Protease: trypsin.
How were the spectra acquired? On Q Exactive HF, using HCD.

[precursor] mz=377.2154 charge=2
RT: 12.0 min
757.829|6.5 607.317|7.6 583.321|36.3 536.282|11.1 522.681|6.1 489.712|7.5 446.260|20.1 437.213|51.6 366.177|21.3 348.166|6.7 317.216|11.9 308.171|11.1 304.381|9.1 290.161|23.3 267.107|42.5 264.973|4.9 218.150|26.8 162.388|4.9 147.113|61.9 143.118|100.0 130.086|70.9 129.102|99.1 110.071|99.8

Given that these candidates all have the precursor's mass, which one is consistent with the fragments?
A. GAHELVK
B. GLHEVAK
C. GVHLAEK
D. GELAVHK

Answer: B

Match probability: 99%
Fragment annotation:
m/z 143.118: a2+
m/z 110.071: immonium H
m/z 129.102: y1-H2O+
m/z 130.086: y1-NH3+
m/z 147.113: y1+
m/z 437.213: b4+
m/z 267.107: internal HE
m/z 583.321: y5+
m/z 218.150: y2+
m/z 290.161: b3-H2O+
m/z 366.177: internal HEV
m/z 446.260: y4+
m/z 317.216: y3+
m/z 308.171: b3+
m/z 536.282: b5+
m/z 607.317: b6+
m/z 348.166: internal HEV-H2O